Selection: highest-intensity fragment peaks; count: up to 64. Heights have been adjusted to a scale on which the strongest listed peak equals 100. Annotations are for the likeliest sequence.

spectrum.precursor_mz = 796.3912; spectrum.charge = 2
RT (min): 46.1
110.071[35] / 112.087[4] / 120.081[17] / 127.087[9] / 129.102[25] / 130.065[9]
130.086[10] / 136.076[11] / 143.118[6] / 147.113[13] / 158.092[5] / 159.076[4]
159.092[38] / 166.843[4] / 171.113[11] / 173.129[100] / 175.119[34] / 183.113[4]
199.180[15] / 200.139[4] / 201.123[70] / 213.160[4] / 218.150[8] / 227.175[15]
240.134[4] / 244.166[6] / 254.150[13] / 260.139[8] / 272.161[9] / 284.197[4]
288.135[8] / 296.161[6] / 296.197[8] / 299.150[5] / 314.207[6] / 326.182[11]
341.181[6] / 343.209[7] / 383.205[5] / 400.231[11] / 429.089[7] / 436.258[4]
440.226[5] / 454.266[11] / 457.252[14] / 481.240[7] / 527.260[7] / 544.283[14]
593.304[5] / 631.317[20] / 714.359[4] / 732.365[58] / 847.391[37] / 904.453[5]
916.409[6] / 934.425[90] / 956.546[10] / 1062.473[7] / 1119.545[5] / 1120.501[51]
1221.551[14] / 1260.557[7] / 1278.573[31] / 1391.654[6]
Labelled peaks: 112.087 = R-NH3 immonium, 143.118 = int(LG-CO), 158.092 = y1-NH3, 159.076 = int(GT), 159.092 = W immonium, 171.113 = int(LG), 173.129 = a2, 175.119 = y1, 183.113 = b2-H2O, 199.180 = int(LL-CO), 201.123 = b2, 227.175 = int(LL), 254.150 = int(LGT-H2O), 260.139 = int(TW-CO), 272.161 = int(LGT), 284.197 = int(LLG), 288.135 = int(TW), 296.197 = b3-H2O, 314.207 = b3, 326.182 = y3-NH3, 343.209 = y3, 383.205 = y4-NH3, 400.231 = y4, 440.226 = y5-NH3, 454.266 = b5-H2O, 457.252 = y5, 527.260 = y6-NH3, 544.283 = y6, 631.317 = y7, 714.359 = y8-H2O, 732.365 = y8, 847.391 = y9, 916.409 = y10-H2O, 934.425 = y10, 1120.501 = y11, 1221.551 = y12, 1260.557 = y13-H2O, 1278.573 = y13, 1391.654 = y14
Best candidate: SLLGTWSDTSSGGPAR
Est. probability: 99%
PTMs: none; Chemical formula: C67H106N20O25; Calculated monoisotopic mass: 1590.7638 Da; From protein: Protein transport protein Sec61 subunit alpha isoform 1 (SEC61A1, P61619); Protein's organism: Homo sapiens; Neutral mass: 1590.768 Da

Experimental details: Sampled organism(s): Homo sapiens. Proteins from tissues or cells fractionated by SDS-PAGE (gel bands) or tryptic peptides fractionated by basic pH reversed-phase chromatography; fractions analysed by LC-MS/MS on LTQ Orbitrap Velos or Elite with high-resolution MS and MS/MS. Acquired with HCD fragmentation.